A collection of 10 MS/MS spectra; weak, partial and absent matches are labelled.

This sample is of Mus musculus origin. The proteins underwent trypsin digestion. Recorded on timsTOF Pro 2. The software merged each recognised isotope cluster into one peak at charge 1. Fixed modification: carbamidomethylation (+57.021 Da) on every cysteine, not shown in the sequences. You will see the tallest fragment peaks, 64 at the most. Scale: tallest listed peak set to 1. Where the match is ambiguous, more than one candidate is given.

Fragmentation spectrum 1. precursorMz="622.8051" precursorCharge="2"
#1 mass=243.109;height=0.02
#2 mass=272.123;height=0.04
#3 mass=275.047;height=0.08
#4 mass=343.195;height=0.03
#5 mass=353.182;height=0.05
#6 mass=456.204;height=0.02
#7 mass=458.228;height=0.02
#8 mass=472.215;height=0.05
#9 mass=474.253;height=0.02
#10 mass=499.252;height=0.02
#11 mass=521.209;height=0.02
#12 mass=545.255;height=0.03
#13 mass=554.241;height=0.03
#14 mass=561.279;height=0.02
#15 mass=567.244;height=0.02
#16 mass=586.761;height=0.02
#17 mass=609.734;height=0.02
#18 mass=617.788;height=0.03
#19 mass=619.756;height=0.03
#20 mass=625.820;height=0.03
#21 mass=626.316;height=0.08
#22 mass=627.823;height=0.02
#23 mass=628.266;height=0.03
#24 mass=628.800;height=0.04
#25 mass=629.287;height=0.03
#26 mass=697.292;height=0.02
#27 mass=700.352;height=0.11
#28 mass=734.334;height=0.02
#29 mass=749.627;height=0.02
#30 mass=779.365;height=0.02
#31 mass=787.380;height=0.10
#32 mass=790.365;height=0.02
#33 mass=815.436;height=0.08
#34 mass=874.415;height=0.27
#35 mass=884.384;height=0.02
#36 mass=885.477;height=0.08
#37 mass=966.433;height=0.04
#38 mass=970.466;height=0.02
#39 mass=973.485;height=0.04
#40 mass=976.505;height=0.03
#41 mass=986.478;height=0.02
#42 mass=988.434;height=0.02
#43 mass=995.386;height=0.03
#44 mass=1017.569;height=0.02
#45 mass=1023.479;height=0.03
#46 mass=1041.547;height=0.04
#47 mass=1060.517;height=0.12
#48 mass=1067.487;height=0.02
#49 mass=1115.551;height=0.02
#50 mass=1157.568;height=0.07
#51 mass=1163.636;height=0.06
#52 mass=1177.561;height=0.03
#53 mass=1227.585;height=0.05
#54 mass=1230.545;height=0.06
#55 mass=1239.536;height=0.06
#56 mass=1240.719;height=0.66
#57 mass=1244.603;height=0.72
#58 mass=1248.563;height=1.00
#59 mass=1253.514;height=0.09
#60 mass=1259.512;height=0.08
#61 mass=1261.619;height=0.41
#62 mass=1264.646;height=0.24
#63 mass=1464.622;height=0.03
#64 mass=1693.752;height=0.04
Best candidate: SPSVSSPEPTEK
Est. probability: 99%
Annotation:
| m/z | ion |
|---|---|
| 272.123 | b3 |
| 353.182 | b4-H2O |
| 458.228 | b5 |
| 474.253 | y4 |
| 545.255 | b6 |
| 700.352 | y6 |
| 787.380 | y7 |
| 874.415 | y8 |
| 973.485 | y9 |
| 1060.517 | y10 |
| 1157.568 | y11 |
| 1244.603 | precursor |

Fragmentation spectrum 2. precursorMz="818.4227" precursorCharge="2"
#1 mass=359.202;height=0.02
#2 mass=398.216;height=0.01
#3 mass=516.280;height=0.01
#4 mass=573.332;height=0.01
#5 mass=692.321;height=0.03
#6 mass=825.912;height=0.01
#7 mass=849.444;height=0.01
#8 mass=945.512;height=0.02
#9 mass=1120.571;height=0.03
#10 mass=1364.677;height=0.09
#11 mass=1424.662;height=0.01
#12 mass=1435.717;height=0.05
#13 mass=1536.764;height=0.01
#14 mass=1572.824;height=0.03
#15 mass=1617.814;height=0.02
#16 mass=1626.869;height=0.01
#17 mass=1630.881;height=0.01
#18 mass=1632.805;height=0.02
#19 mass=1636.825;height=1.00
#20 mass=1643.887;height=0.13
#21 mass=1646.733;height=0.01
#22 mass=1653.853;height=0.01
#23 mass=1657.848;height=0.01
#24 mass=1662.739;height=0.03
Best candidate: VTAPFPSSPESFITR
Est. probability: 90%
Annotation:
| m/z | ion |
|---|---|
| 516.280 | b5 |
| 849.444 | y7 |
| 1364.677 | y12 |
| 1435.717 | y13 |
| 1536.764 | y14 |

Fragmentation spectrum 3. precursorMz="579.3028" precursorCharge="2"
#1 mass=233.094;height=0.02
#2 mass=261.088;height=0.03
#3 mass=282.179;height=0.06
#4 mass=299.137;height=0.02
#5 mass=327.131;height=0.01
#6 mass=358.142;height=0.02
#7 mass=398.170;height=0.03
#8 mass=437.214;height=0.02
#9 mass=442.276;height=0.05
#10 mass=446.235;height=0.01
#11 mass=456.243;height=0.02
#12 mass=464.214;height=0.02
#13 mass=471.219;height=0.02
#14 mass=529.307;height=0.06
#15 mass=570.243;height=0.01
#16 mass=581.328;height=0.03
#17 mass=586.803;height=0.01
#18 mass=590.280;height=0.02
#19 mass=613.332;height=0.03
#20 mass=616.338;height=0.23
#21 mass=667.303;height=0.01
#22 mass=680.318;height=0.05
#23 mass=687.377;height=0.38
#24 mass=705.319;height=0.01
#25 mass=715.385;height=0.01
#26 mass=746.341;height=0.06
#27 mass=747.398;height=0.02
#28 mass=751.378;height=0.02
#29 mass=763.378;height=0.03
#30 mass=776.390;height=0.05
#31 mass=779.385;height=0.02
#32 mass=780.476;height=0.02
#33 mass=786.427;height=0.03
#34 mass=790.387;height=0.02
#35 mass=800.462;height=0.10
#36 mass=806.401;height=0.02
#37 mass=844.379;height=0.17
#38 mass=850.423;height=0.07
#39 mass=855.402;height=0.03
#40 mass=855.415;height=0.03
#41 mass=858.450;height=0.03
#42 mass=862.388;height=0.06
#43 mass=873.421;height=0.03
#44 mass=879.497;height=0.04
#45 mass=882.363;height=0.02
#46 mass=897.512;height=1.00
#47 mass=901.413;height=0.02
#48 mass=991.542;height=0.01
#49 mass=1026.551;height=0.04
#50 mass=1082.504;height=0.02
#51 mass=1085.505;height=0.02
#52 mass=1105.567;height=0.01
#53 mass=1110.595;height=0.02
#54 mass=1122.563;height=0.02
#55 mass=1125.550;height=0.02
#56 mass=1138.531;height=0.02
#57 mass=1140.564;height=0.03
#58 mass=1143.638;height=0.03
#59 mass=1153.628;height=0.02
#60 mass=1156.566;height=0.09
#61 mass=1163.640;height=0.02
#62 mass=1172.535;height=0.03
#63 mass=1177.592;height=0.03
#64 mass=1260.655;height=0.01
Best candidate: MEPLASSPLGR
Est. probability: 99%
Annotation:
| m/z | ion |
|---|---|
| 233.094 | a2 |
| 261.088 | b2 |
| 282.179 | internal PLA |
| 358.142 | b3 |
| 442.276 | y4 |
| 456.243 | internal PLASS |
| 529.307 | y5 |
| 616.338 | y6 |
| 687.377 | y7 |
| 800.462 | y8 |
| 879.497 | y9-H2O |
| 897.512 | y9 |
| 1026.551 | y10 |

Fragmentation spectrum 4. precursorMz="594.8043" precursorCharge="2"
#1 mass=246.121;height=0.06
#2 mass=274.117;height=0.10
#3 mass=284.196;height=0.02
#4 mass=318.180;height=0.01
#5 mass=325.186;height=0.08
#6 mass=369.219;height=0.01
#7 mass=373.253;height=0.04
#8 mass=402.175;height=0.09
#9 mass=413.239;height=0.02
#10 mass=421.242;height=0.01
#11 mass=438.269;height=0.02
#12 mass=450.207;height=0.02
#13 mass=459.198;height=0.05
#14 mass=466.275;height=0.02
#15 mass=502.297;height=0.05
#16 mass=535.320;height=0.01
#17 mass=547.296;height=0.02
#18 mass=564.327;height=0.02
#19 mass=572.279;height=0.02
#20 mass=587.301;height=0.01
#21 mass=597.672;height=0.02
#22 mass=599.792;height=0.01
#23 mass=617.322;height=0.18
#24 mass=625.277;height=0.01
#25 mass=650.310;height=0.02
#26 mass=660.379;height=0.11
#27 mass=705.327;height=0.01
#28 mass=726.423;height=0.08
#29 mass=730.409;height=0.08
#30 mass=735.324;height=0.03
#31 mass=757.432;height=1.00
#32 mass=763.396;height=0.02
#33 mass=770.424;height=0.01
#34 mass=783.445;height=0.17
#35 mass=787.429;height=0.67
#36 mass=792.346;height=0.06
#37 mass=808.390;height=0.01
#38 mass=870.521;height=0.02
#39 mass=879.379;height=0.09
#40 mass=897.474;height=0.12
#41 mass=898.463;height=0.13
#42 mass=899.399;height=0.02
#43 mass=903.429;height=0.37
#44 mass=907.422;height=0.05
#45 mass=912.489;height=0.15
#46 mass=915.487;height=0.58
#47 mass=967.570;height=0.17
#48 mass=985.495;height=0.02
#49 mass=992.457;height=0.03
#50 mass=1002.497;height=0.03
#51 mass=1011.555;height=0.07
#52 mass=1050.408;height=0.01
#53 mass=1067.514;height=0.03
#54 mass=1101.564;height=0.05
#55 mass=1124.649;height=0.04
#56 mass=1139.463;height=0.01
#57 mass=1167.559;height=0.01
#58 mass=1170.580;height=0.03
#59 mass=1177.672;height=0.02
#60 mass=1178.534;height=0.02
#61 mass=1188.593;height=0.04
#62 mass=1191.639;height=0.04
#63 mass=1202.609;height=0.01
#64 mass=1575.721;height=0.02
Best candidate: SWQGLDEVVR
Est. probability: 99%
Annotation:
| m/z | ion |
|---|---|
| 246.121 | a2 |
| 274.117 | b2 |
| 373.253 | y3 |
| 402.175 | b3 |
| 459.198 | b4 |
| 502.297 | y4 |
| 572.279 | b5 |
| 617.322 | y5 |
| 730.409 | y6 |
| 787.429 | y7 |
| 897.474 | y8-H2O |
| 898.463 | y8-NH3 |
| 915.487 | y8 |
| 1101.564 | y9 |
| 1188.593 | precursor |

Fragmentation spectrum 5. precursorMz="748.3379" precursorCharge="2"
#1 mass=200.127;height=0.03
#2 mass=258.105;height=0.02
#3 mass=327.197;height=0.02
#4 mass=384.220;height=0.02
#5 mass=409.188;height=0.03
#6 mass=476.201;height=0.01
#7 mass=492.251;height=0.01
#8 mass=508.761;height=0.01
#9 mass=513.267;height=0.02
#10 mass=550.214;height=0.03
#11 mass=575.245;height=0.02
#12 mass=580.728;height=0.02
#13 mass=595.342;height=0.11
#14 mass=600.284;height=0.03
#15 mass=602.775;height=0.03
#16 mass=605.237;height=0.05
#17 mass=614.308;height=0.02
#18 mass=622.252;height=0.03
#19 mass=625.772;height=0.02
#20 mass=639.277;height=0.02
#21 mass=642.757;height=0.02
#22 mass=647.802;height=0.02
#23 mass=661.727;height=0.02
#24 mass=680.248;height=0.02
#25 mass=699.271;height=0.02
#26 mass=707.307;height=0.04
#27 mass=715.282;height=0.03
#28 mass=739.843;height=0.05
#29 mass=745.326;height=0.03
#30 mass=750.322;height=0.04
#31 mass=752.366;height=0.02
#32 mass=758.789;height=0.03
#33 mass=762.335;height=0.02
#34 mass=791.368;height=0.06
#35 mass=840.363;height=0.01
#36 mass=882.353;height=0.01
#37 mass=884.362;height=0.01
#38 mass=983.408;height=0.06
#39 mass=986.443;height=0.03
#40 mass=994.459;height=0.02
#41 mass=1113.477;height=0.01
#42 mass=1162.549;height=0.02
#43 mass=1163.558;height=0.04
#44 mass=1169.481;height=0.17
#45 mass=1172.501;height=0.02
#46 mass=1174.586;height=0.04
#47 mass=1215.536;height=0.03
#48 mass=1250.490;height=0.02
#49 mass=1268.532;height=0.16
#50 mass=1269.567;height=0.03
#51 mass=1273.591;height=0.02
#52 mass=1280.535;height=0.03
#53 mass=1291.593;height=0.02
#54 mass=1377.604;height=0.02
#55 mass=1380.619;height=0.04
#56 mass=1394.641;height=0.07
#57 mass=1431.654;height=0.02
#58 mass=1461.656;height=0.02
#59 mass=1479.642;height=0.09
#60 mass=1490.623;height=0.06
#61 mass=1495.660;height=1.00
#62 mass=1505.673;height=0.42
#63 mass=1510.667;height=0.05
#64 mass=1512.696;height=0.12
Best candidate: NLVGETNEETSM(+15.99)R
Est. probability: 99%
Annotation:
| m/z | ion |
|---|---|
| 327.197 | b3 |
| 384.220 | b4 |
| 409.188 | y3 |
| 513.267 | b5 |
| 614.308 | b6 |
| 622.252 | y5-NH3 |
| 625.772 | y11-H2O(2+) |
| 639.277 | y5 |
| 750.322 | y6-H2O |
| 840.363 | b8-NH3 |
| 882.353 | y7 |
| 983.408 | y8 |
| 986.443 | b9 |
| 1169.481 | y10 |
| 1268.532 | y11 |
| 1495.660 | precursor |

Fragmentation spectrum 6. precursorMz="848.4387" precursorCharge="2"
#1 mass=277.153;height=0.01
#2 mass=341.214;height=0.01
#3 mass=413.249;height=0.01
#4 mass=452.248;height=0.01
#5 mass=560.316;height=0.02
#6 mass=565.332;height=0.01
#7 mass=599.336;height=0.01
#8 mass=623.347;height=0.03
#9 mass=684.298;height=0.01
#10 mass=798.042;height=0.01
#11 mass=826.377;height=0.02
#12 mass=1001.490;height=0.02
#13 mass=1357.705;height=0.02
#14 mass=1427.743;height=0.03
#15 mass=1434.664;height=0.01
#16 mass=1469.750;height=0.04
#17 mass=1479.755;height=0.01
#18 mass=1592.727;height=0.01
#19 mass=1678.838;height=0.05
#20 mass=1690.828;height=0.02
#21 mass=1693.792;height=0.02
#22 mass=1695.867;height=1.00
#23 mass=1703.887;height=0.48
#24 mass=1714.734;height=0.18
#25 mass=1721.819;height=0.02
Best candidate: NIGKFQEEANIYAAK
Est. probability: 60%
Could also be: NIGKFQEEANLYAAK, 30%
These differ only by I and L, which have the same mass.
Annotation (first sequence):
| m/z | ion |
|---|---|
| 413.249 | b4 |
| 452.248 | y4 |
| 560.316 | b5 |
| 565.332 | y5 |
| 1695.867 | precursor |

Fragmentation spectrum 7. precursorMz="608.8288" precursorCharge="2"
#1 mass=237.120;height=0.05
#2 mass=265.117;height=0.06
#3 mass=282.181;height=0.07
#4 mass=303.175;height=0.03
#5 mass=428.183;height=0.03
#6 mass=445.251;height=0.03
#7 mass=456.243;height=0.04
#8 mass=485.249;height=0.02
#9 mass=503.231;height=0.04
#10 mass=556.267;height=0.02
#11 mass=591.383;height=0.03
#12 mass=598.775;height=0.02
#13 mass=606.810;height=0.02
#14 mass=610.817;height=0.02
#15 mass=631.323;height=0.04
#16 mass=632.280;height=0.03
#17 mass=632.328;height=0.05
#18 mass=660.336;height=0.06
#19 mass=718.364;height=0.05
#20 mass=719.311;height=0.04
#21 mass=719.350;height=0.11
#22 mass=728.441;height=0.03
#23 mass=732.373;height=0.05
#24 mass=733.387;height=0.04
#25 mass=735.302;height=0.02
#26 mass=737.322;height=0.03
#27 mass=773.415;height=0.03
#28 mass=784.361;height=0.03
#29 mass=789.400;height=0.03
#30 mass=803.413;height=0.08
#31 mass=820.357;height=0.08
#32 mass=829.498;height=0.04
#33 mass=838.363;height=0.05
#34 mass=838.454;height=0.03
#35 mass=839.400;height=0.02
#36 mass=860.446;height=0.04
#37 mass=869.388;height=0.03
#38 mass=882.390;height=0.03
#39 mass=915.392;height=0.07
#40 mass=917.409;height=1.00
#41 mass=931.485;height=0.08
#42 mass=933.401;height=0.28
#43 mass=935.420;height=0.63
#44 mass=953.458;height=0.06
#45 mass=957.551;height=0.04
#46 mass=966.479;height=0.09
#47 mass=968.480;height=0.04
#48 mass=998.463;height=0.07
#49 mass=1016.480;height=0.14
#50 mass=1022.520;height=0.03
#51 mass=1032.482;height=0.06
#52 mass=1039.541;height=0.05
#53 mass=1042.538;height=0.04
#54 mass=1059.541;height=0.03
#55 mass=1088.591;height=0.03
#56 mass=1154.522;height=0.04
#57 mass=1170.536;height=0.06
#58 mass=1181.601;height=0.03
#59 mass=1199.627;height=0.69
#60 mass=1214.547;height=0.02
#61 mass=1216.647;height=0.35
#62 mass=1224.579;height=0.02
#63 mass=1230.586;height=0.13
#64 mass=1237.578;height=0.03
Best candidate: QMQTHFLALK
Est. probability: 90%
Annotation:
| m/z | ion |
|---|---|
| 591.383 | y5 |
| 728.441 | y6 |
| 829.498 | y7 |
| 869.388 | b7-NH3 |
| 957.551 | y8 |
| 1088.591 | y9 |
| 1216.647 | precursor |

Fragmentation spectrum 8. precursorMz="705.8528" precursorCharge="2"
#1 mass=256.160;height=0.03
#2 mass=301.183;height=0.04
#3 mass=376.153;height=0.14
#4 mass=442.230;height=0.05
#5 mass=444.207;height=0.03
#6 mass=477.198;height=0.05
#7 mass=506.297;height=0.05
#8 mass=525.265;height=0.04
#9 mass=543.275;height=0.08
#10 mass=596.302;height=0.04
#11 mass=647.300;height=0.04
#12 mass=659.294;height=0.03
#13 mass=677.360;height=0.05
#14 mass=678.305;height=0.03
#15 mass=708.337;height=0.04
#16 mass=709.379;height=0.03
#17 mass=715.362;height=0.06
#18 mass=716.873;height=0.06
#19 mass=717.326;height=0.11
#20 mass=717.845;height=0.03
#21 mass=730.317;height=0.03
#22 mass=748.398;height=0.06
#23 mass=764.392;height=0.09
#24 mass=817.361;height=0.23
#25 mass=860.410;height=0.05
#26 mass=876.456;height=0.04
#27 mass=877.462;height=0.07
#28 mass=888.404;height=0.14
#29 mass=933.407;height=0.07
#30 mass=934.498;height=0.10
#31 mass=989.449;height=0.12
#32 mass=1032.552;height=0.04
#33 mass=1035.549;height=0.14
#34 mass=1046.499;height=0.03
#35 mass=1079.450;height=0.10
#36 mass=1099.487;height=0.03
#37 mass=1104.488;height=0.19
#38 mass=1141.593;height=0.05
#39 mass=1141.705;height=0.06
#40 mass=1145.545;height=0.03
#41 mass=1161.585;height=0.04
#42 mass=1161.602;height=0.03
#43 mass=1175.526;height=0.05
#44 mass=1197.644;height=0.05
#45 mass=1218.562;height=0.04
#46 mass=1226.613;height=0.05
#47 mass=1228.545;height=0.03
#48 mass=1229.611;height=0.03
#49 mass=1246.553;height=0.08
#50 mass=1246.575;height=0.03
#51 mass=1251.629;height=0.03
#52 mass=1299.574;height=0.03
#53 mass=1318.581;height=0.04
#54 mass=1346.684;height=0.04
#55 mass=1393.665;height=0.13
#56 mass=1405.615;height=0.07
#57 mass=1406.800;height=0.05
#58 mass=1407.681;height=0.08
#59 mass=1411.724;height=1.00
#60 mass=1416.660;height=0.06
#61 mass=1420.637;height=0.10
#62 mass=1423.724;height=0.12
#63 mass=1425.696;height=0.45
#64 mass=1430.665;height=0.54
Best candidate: M(+15.99)DITGLSGNPYVK
Est. probability: 90%
Annotation:
| m/z | ion |
|---|---|
| 376.153 | b3 |
| 477.198 | b4 |
| 506.297 | y4 |
| 647.300 | b6 |
| 677.360 | y6 |
| 764.392 | y7 |
| 934.498 | y9 |
| 1035.549 | y10 |
| 1246.575 | b12-H2O |

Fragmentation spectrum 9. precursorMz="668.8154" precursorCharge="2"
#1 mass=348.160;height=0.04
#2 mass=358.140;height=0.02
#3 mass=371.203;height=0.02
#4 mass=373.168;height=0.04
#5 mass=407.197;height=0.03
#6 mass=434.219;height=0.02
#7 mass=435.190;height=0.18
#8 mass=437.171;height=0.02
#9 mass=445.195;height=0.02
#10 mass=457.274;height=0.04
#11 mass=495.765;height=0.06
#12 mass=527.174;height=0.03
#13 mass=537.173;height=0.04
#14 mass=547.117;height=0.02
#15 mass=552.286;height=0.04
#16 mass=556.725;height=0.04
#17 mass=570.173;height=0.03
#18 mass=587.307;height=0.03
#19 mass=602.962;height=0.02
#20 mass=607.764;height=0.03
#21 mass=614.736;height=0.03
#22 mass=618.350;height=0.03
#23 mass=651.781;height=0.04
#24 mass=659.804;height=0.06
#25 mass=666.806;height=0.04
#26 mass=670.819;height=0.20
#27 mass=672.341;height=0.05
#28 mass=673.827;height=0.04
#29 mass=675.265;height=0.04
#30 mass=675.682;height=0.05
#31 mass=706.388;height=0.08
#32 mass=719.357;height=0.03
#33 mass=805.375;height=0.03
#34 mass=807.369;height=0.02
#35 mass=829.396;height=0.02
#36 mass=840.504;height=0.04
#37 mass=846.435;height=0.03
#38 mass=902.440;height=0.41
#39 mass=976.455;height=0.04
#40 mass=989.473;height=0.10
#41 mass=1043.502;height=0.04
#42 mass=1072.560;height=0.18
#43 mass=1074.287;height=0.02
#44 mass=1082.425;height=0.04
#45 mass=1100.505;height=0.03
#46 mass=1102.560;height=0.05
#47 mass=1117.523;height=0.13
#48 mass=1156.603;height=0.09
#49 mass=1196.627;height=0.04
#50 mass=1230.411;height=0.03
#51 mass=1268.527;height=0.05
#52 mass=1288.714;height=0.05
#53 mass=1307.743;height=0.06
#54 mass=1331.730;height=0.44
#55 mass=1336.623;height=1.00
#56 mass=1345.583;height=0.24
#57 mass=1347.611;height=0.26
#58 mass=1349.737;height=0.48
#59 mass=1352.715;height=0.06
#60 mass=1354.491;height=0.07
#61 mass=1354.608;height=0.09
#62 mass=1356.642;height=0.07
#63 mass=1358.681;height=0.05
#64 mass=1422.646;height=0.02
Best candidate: SM(+15.99)LSPSGSCGPIK
Est. probability: 90%
Annotation:
| m/z | ion |
|---|---|
| 348.160 | b3 |
| 407.197 | a4 |
| 435.190 | b4 |
| 659.804 | precursor-H2O(2+) |
| 805.375 | y8 |
| 902.440 | y9 |
| 989.473 | y10 |
| 1102.560 | y11 |
| 1336.623 | precursor |

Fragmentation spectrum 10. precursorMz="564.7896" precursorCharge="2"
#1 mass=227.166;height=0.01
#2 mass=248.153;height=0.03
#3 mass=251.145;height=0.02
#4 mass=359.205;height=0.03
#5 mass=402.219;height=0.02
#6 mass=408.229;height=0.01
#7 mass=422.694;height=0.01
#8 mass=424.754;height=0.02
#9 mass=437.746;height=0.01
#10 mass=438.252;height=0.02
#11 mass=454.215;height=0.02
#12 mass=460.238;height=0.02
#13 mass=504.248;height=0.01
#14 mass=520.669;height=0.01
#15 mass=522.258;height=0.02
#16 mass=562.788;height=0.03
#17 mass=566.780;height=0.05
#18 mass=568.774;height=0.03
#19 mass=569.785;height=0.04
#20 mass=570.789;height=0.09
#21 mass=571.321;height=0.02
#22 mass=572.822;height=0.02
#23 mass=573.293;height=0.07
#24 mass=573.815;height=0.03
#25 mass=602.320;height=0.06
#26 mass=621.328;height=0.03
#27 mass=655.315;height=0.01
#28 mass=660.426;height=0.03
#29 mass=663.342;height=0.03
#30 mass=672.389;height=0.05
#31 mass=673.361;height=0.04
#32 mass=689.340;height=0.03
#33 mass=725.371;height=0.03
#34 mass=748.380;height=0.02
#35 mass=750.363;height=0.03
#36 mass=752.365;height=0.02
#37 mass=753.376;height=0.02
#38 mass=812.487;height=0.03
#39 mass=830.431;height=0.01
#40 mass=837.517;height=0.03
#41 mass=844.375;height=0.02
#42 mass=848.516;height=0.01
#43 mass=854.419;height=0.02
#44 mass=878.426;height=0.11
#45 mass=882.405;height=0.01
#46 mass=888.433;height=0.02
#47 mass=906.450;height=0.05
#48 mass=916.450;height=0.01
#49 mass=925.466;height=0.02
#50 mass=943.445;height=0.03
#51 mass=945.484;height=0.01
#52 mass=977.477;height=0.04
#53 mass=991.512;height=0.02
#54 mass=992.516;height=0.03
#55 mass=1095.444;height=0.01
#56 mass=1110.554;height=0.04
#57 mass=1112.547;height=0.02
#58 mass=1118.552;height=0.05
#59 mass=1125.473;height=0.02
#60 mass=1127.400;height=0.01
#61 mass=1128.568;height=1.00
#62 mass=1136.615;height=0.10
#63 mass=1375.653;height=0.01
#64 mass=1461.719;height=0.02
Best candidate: HIQELMETK
Est. probability: 90%
Annotation:
| m/z | ion |
|---|---|
| 248.153 | y2 |
| 251.145 | b2 |
| 621.328 | b5 |
| 750.363 | y6 |
| 752.365 | b6 |
| 878.426 | y7 |
| 991.512 | y8 |
| 992.516 | y8 M+1 |